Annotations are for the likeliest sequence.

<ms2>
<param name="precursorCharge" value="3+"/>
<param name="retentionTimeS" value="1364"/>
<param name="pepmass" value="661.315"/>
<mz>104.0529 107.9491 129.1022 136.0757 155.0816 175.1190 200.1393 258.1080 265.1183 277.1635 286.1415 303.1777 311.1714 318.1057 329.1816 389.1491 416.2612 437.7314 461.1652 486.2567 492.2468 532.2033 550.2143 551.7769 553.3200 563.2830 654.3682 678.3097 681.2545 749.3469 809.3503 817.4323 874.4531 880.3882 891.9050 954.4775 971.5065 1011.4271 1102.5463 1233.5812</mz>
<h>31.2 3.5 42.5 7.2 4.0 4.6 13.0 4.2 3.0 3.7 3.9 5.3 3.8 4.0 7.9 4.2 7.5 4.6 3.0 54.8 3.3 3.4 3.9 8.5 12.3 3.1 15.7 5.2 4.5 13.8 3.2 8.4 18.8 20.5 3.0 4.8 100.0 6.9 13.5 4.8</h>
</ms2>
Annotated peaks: [(971.5065, "y8"), (486.2567, "y8^2+"), (104.0529, "immonium M"), (880.3882, "b8"), (874.4531, "y7"), (654.3682, "y5"), (749.3469, "b7"), (1102.5463, "y9"), (200.1393, "b2"), (553.3200, "y4"), (551.7769, "y9^2+"), (817.4323, "y6"), (329.1816, "b3"), (416.2612, "y3"), (136.0757, "immonium Y"), (1011.4271, "b9"), (303.1777, "y2"), (678.3097, "b6"), (954.4775, "y8-17"), (1233.5812, "y10"), (175.1190, "y1"), (437.7314, "y7^2+"), (389.1491, "int(ADAM)"), (258.1080, "int(ADA)"), (155.0816, "int(PG)"), (311.1714, "b3-18"), (277.1635, "y4^2+"), (492.2468, "b4"), (563.2830, "b5"), (891.9050, "y15^2+"), (265.1183, "int(YT)")]
Plausible peptides:
  AKEYADAMMPGYTHLQR (99%)
Calculated monoisotopic mass: 1980.9186 Da | Matched intensity: 85% | Bonds covered: 15 of 16 | Protein match: Argininosuccinate lyase (argH, B2UQD9) | Location: 143-159 | Taxon: Akkermansia muciniphila | Residues whose order the peaks leave open: A1-K2

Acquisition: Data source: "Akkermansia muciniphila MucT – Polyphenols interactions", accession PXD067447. The specimen is from Akkermansia muciniphila ATCC BAA-835. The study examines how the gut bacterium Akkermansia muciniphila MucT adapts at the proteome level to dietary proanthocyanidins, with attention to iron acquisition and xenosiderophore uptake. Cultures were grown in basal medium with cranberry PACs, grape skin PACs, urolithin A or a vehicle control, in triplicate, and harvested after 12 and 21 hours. Sample conditions: strain: MucT (ATCC BAA-835); material: cells; medium: basal medium; treatment: vehicle control; time: 21 h. Protease for the digest: trypsin. Run on Orbitrap Exploris 480, fragmented with HCD.